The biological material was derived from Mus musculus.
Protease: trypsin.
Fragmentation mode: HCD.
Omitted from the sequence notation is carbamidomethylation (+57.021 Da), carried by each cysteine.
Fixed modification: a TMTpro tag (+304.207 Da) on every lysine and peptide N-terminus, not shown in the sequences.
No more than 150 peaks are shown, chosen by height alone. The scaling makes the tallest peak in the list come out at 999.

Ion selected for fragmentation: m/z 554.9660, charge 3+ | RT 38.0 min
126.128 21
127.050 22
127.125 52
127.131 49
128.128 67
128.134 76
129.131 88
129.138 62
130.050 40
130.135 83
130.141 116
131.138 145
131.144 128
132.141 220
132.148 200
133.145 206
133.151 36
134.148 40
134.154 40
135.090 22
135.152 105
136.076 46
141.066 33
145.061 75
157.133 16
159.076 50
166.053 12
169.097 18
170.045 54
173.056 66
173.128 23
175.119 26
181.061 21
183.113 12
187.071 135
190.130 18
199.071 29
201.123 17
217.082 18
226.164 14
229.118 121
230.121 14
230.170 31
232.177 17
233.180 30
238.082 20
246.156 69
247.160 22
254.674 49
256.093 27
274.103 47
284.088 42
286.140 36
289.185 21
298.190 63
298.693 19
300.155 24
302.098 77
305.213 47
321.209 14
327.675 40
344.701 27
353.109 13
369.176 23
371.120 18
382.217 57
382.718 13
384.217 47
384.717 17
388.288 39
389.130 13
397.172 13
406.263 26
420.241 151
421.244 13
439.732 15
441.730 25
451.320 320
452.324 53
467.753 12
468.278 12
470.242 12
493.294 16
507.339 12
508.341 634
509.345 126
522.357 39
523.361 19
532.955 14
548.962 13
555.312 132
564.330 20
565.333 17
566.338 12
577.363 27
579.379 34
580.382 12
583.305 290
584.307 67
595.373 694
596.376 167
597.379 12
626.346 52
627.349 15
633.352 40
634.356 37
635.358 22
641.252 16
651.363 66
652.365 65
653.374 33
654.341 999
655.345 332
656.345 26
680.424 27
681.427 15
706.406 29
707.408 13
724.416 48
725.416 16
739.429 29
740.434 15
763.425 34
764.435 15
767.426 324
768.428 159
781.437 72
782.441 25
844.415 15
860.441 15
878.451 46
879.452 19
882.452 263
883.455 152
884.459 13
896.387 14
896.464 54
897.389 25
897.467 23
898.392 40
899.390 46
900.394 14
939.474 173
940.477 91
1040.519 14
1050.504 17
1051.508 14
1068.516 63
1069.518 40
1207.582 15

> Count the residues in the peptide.
Number of residues: 10.

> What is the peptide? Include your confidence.
DYALDGESGK
Chance of being right: 99%
Competing matches: nothing close

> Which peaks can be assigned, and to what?
126.128: reporter
127.050: SG-H2O internal
127.125: reporter
127.131: reporter
128.128: reporter
128.134: reporter
129.131: reporter
129.138: reporter
130.135: reporter
130.141: reporter
131.138: reporter
131.144: reporter
132.141: reporter
132.148: reporter
133.145: reporter
133.151: reporter
134.148: reporter
134.154: reporter
135.152: reporter
136.076: Imm-Y
145.061: SG internal
159.076: GE-CO internal
173.056: DG internal
187.071: GE internal
199.071: ES-H2O internal
201.123: LD-CO internal
217.082: ES internal
226.164: y1^2
229.118: LD internal
230.121: LD internal isotope
254.674: y2^2
256.093: GES-H2O internal
274.103: GES internal
284.088: DGE-H2O internal
286.140: LDG internal
289.185: y3-H2O^2
298.190: y3^2
298.693: y3^2 isotope
300.155: ALD internal
302.098: DGE internal
305.213: whole tag
382.217: y5-H2O^2
382.718: y5-H2O^2 isotope
389.130: DGES internal
420.241: b1
421.244: b1 isotope
439.732: y6-H2O^2
451.320: y1
452.324: y1 isotope
508.341: y2
509.345: y2 isotope
548.962: p-H2O^3
577.363: y3-H2O
583.305: b2
584.307: b2 isotope
595.373: y3
596.376: y3 isotope
597.379: y3 2nd isotope
626.346: a3
627.349: a3 isotope
654.341: b3
655.345: b3 isotope
656.345: b3 2nd isotope
706.406: y4-H2O
707.408: y4-H2O isotope
724.416: y4
725.416: y4 isotope
739.429: a4
740.434: a4 isotope
763.425: y5-H2O
764.435: y5-H2O isotope
767.426: b4
768.428: b4 isotope
781.437: y5
782.441: y5 isotope
878.451: y6-H2O
879.452: y6-H2O isotope
882.452: b5
883.455: b5 isotope
884.459: b5 2nd isotope
896.464: y6
897.467: y6 isotope
939.474: b6
940.477: b6 isotope
1040.519: a7
1050.504: b7-H2O
1051.508: b7-H2O isotope
1068.516: b7
1069.518: b7 isotope